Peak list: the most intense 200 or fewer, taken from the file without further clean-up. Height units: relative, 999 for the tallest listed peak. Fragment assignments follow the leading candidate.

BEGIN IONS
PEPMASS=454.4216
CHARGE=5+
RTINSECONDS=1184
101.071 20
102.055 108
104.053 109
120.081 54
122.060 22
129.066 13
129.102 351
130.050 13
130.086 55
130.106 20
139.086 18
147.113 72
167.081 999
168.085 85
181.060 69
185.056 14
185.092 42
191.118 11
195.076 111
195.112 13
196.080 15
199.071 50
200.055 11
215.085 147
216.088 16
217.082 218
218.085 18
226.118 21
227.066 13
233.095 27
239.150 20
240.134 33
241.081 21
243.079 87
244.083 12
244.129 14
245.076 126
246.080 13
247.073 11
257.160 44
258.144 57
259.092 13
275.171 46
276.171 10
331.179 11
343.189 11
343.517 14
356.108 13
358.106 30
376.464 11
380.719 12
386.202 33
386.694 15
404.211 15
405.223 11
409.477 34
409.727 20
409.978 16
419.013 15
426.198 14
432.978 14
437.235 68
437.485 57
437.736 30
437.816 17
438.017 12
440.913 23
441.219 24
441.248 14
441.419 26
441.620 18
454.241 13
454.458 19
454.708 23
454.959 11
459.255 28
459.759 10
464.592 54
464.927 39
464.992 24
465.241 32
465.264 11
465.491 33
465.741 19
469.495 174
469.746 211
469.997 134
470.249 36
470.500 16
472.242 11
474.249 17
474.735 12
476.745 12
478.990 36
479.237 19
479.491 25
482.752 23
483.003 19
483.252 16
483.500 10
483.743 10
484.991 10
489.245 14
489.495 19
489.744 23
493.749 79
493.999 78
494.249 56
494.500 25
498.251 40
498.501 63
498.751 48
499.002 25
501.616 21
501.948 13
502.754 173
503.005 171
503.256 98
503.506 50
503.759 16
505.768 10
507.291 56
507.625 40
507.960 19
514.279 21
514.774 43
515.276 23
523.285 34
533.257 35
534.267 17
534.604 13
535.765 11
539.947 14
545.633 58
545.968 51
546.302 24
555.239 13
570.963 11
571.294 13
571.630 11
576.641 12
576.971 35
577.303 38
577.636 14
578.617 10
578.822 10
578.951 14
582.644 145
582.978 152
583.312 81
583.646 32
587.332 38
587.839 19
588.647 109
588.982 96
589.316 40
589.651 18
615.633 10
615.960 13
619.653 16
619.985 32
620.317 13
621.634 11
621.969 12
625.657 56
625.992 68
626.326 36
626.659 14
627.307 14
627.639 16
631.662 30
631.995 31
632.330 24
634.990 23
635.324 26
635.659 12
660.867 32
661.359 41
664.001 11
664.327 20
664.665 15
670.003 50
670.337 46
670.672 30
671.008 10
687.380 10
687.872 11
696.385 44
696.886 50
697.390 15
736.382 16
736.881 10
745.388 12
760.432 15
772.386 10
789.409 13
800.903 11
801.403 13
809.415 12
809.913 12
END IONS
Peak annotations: y1-H2O = 129.10; y14^3 = 588.65; M immonium = 104.05; a1 = 102.06; y14^3 M+1 = 588.98; b2-H2O = 243.08; y1 = 147.11; y13^3 = 545.63; y2-NH3 = 258.14; y12^3 = 507.29; y1-NH3 = 130.09; y11^3 = 464.59; F immonium = 120.08; y13^3 M+1 = 545.97; y11^2 M+1 = 696.89; y16^3 = 670.00; y16^3 M+1 = 670.34; y2 = 275.17; y11^2 = 696.39; y2-H2O = 257.16; y8-NH3^2 = 514.77; y14^3 M+2 = 589.32; y12^3 M+1 = 507.63; y11^3 M+1 = 464.93; y9^2 = 587.33; y4 = 533.26; y8^2 = 523.29; y3-H2O = 386.20; y10^2 = 660.87; y15^3 M+1 = 632.00; b3-H2O = 358.11; y16^3 M+2 = 670.67; y15^3 = 631.66; y7^2 = 459.26; a2 = 233.10; y15^3 M+2 = 632.33; y13^3 M+2 = 546.30; y10^3 = 440.91; y8-NH3^2 M+1 = 515.28; y8-H2O^2 = 514.28; Q immonium = 101.07; y1-H2O M+1 = 130.11; y12^3 M+2 = 507.96; y9^2 M+1 = 587.84; y14^3 M+3 = 589.65; y11^2 M+2 = 697.39; y12^2 = 760.43; y6-NH3^2 = 386.69; y3 = 404.21; y10^3 M+1 = 441.25; y6 = 789.41; b2-H2O M+1 = 244.08; y5^2 = 331.18; y11-NH3^2 = 687.87; y11^3 M+2 = 465.26; y16^3 M+3 = 671.01; y7^2 M+1 = 459.76; y2 M+1 = 276.17; y6-NH3 = 772.39; y11-H2O^2 = 687.38; y9-NH3^2 = 578.82
Candidates, best first:
#1 EMDEEDKAFKQKQKEEQK: 0.99
Chemical formula: C95H154N26O36S | Calculated monoisotopic mass: 2267.0740 Da | Bonds covered: 16 of 17

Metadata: The sample comes from Homo sapiens. Sample conditions: method: strong cation exchange fractionation; extract: strong cation exchange peptide fraction; fraction: SCX fraction 5. Cleavage enzyme: trypsin. MS/MS fragmentation: HCD.